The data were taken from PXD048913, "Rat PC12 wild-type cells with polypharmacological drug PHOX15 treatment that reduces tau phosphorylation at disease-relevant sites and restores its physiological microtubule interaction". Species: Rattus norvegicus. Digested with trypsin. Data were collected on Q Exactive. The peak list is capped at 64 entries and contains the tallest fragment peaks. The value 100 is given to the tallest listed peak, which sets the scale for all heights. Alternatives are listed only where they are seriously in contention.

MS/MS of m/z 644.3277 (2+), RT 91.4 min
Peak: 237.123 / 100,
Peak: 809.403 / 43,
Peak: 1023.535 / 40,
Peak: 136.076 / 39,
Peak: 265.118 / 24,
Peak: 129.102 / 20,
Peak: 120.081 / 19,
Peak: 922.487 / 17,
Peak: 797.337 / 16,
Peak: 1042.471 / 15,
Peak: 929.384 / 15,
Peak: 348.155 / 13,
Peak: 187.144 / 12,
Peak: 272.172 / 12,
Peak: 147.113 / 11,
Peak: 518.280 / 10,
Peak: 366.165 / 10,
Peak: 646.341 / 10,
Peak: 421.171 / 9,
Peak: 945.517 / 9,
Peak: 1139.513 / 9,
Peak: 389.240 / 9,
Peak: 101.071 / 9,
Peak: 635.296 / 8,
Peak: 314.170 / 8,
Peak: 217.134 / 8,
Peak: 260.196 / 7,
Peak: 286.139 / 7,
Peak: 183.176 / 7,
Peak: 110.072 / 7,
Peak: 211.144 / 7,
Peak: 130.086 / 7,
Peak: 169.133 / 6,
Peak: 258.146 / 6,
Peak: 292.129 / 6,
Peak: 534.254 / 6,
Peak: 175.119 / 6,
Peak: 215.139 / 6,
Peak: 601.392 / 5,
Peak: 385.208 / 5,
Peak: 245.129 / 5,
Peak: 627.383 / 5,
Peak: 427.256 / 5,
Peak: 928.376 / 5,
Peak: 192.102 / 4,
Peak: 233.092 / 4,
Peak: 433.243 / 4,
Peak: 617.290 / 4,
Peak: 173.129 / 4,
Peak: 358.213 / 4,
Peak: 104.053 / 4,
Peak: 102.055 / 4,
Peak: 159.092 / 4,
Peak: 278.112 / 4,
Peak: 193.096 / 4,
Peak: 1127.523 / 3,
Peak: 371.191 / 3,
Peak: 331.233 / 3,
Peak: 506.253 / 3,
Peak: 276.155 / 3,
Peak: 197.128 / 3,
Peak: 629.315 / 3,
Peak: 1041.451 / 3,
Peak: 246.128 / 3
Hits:
* TYTIYQELEK, probability 0.99
Modifications: none
Monoisotopic mass: 1286.6394 Da
Precursor error: +1.1 ppm
Intensity explained: 63%
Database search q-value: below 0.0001
From protein: Tyrosine--tRNA ligase, cytoplasmic (Yars1, Q4KM49)
Observed mass: 1286.641 Da
Stretches of unproven order: T1-Y2
Matched peaks:
101.07	Q immonium
102.06	E immonium
129.10	y1-H2O+
130.09	y1-NH3+
136.08	Y immonium
147.11	y1+
187.14	internal-TI-CO
197.13	internal-TI-H2O
215.14	internal-TI
237.12	a2+
258.15	y2-H2O+
265.12	b2+
276.16	y2+
292.13	internal-YQ
348.16	b3-H2O+
366.17	b3+
371.19	internal-QEL
389.24	y3+
421.17	internal-YQE
518.28	y4+
534.25	internal-IYQE
629.32	y5-NH3+
646.34	y5+
809.40	y6+
922.49	y7+
1023.54	y8+